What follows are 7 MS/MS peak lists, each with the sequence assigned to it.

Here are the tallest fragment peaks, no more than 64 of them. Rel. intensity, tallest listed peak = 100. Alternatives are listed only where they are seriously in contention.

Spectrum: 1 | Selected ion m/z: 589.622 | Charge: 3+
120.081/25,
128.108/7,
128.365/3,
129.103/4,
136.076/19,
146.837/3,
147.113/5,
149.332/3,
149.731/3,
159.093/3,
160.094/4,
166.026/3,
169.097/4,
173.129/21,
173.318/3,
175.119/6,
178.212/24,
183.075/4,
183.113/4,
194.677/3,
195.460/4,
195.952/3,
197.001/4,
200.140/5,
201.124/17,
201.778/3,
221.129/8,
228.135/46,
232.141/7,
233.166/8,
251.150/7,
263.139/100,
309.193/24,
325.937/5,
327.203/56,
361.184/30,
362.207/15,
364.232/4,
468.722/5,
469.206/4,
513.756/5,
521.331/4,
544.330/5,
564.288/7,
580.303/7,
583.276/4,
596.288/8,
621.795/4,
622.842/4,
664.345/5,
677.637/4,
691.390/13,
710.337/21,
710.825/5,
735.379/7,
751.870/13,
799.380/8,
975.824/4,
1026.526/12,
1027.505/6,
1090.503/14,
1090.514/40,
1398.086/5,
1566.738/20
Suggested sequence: VTFLDTPGHAAFTSM[Oxidation]R, fairly confident, 90%
Calculated mass: 1765.8458 Da
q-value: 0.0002
Protein match: Translation initiation factor IF-2, mitochondrial (LOC113492461, A0A7E5VBP5)
Location: 219-234
Fragment ions:
120.081 → imm. F
173.129 → a2
175.119 → y1
183.113 → b2-H2O
201.124 → b2
362.207 → internal TFL
468.722 → y8++
564.288 → y11-CH4SO++
596.288 → y11++
664.345 → y6-CH4SO
710.337 → y13++
735.379 → y7-CH4SO
799.380 → y7
1090.514 → y10
1566.738 → y14

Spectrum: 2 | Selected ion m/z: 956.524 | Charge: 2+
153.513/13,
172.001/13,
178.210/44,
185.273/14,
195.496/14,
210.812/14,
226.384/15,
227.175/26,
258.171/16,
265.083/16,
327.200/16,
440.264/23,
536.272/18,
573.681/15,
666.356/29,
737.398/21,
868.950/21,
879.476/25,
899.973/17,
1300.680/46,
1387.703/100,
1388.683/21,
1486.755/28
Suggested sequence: LLAQVSGGHAVAAAPEPAPR, fairly confident, 90%
Calculated mass: 1911.0326 Da
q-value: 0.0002
Protein match: Eukaryotic translation initiation factor 4E transporter-like isoform X1 (LOC113502900, A0A7E5WID0)
Location: 565-584
Fragment ions:
227.175 → b2
440.264 → y4
666.356 → y6
737.398 → y7
879.476 → y9
899.973 → y19++
1300.680 → y14
1387.703 → y15
1486.755 → y16

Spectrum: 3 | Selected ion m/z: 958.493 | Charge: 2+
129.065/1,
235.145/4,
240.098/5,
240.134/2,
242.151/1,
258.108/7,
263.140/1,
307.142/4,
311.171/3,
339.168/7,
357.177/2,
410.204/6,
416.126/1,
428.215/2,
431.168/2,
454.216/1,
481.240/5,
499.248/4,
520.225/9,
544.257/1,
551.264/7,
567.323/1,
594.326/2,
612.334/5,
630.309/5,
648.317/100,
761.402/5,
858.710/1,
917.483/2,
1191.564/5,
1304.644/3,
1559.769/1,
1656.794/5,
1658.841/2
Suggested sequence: EQVAALINC[Carbamidomethyl]GVIPPFC[Carbamidomethyl]K, confident, 99%
Calculated mass: 1914.9696 Da
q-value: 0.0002
Fragment ions:
240.098 → b2-H2O
242.151 → internal VAA
258.108 → b2
307.142 → y2
339.168 → b3-H2O
357.177 → b3
410.204 → b4-H2O
428.215 → b4
431.168 → internal NC[Carbamidomethyl]GV
454.216 → y3
481.240 → b5-H2O
499.248 → b5
551.264 → y4
594.326 → b6-H2O
612.334 → b6
648.317 → y5
761.402 → y6
917.483 → y8
1191.564 → y10
1304.644 → y11

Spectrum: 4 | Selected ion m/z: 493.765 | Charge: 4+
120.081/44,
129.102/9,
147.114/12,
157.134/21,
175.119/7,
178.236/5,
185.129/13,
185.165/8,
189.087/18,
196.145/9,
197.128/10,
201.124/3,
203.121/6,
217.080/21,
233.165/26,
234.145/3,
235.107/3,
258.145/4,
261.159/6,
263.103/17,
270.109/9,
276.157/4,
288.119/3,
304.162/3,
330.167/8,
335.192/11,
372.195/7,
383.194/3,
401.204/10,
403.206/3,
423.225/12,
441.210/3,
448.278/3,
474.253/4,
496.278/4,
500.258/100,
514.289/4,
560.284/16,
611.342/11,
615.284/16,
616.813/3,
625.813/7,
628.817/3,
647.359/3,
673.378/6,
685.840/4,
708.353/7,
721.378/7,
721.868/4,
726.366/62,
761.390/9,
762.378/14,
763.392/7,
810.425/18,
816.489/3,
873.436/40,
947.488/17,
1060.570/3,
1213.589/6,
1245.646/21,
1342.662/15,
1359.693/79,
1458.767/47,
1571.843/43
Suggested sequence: LASELVNANLHHIHFEK, confident, 99%
Calculated mass: 1971.0326 Da
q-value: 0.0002
Protein match: mitogen-activated protein kinase kinase kinase (LOC113497144, A0A7E5VVH1)
Location: 72-88
Fragment ions:
120.081 → imm. F
129.102 → y1-H2O
147.114 → y1
157.134 → a2
185.129 → b2
189.087 → internal SE-CO
217.080 → internal SE
258.145 → y2-H2O
270.109 → internal ASE-H2O
276.157 → y2
288.119 → internal ASE
330.167 → internal SEL
383.194 → b4-H2O
401.204 → b4
423.225 → y3
474.253 → y7++
496.278 → b5-H2O
514.289 → b5
560.284 → y4
721.378 → y12-NH3++
810.425 → y6
947.488 → y7
1060.570 → y8
1245.646 → y10
1342.662 → y11-NH3
1359.693 → y11
1458.767 → y12
1571.843 → y13

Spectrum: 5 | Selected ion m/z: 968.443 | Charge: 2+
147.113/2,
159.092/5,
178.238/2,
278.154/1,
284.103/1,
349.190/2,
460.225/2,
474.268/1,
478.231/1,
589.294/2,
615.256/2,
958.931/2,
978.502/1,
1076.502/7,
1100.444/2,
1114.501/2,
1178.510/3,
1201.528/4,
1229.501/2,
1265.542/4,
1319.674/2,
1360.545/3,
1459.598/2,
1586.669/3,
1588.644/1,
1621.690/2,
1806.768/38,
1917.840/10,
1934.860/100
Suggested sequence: GIWNSLSGGGGDM[Oxidation]VDAQQK, fairly confident, 90%
Calculated mass: 1934.8792 Da
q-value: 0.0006
Protein match: Hyccin (LOC113508009, A0A7E5X2Z2)
Location: 433-451
Fragment ions:
147.113 → y1
159.092 → imm. W
474.268 → y4
589.294 → y5
1178.510 → y12
1265.542 → y13

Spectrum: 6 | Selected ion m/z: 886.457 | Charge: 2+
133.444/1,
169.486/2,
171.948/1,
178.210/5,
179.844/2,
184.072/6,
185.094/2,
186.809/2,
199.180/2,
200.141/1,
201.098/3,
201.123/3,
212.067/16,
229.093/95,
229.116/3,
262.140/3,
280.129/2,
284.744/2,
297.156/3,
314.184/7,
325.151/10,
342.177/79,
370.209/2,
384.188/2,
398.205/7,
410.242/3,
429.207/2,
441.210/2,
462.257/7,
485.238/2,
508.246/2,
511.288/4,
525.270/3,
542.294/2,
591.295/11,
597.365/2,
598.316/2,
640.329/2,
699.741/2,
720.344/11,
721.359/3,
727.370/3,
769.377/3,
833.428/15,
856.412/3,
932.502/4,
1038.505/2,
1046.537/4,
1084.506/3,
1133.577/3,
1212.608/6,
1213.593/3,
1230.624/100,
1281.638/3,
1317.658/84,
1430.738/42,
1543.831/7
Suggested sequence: NNLLSPSNVLEESLDK, confident, 99%
Calculated mass: 1770.9000 Da
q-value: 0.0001
Protein match: Uncharacterized protein LOC113502290 isoform X1 (LOC113502290, A0A7E5WHH4)
Location: 52-67
Fragment ions:
185.094 → internal SP
201.098 → a2
201.123 → internal LS
212.067 → b2-NH3
229.093 → b2
262.140 → y2
314.184 → a3
325.151 → b3-NH3
342.177 → b3
398.205 → internal PSNV
462.257 → y4
511.288 → internal PSNVL
525.270 → b5-NH3
542.294 → b5
591.295 → y5
640.329 → internal PSNVLE
720.344 → y6
833.428 → y7
932.502 → y8
1046.537 → y9
1133.577 → y10
1212.608 → y11-H2O
1213.593 → y11-NH3
1230.624 → y11
1317.658 → y12
1430.738 → y13
1543.831 → y14

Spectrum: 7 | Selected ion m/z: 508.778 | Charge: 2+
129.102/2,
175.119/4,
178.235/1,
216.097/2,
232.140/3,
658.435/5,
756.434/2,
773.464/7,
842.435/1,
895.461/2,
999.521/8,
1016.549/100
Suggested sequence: NEDRLTLR, fairly confident, 90%
Calculated mass: 1015.5411 Da
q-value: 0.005
Protein match: Succinate dehydrogenase assembly factor 2, mitochondrial (LOC113508291, A0A7E5X3N2)
Location: 134-141
Fragment ions:
175.119 → y1
216.097 → a2
658.435 → y5
756.434 → y6-NH3
773.464 → y6
842.435 → b7
1016.549 → prec

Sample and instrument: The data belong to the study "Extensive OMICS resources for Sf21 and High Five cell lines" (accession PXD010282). The study's record names Spodoptera frugiperda and Trichoplusia ni. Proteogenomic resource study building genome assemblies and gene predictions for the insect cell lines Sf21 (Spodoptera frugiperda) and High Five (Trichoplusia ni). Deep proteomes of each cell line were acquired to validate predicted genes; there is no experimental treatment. Digestion protease: trypsin. Processing: isotope clusters collapsed and converted to charge 1; other peaks left as measured.